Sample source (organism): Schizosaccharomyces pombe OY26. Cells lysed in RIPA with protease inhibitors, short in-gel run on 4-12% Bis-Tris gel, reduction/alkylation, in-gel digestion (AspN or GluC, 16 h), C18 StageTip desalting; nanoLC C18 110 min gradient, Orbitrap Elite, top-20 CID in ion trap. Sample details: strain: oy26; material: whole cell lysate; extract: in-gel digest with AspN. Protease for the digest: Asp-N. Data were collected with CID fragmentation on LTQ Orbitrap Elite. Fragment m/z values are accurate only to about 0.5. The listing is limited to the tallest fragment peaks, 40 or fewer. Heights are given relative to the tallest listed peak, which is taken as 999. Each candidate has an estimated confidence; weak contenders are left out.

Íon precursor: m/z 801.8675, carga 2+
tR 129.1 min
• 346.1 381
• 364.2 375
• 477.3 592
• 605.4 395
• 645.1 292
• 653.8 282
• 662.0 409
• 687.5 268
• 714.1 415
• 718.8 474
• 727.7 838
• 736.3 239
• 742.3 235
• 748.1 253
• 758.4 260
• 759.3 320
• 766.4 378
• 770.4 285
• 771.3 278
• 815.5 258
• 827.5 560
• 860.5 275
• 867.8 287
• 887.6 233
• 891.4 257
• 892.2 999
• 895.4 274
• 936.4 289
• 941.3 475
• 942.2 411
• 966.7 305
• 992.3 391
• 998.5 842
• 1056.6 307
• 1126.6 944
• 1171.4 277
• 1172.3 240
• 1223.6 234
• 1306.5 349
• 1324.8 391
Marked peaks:
827.5,y6
941.3,y7
998.5,y8
1126.6,y9
364.2,b3
477.3,b4
605.4,b5
936.4,b8
1223.6,b10
1324.8,b11
346.1,b3-H2O
758.4,b7-H2O
1306.5,b11-H2O
Candidates:
- DTFIQGNC[Carbamidomethyl]WTTFI: 99%
Mods: carbamidomethylation on C8
Calculated monoisotopic mass: 1601.7184 Da
Error: +1.3 ppm
Intensity explained: 39%
Bonds covered: 8 of 12
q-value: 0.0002
Protein match: Pyruvate carboxylase (pyr1, Q9UUE1)
Protein positions: 467-479